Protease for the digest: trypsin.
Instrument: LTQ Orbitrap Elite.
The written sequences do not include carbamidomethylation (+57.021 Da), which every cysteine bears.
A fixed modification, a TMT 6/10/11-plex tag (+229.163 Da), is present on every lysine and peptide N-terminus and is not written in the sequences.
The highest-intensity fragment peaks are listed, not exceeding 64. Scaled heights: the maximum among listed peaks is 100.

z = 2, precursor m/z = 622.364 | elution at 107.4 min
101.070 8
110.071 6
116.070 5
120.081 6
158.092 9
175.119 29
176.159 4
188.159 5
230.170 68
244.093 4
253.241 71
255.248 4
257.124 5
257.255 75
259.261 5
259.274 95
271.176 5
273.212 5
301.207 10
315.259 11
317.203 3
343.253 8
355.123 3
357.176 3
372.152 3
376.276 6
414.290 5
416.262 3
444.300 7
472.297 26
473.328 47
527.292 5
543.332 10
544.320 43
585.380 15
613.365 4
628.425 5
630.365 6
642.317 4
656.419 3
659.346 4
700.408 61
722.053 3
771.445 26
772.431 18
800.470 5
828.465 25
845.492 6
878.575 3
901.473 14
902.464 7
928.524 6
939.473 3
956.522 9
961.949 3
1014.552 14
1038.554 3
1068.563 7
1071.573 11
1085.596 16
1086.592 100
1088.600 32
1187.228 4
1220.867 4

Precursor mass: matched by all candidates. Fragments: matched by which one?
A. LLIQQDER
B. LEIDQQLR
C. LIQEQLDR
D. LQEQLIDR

The peptide is LEIDQQLR (B).

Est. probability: 99%
Annotation:
mz,ion
101.070,Q immonium
158.092,y1-17
175.119,y1
230.170,cleaved tag
271.176,y2-17
315.259,a1
343.253,b1
357.176,IDQ internal
372.152,DQQ internal
416.262,y3
444.300,a2
472.297,b2
527.292,y4-17
544.320,y4
585.380,b3
642.317,y5-17
659.346,y5
700.408,b4
772.431,y6
800.470,a5
828.465,b5
901.473,y7
928.524,a6
956.522,b6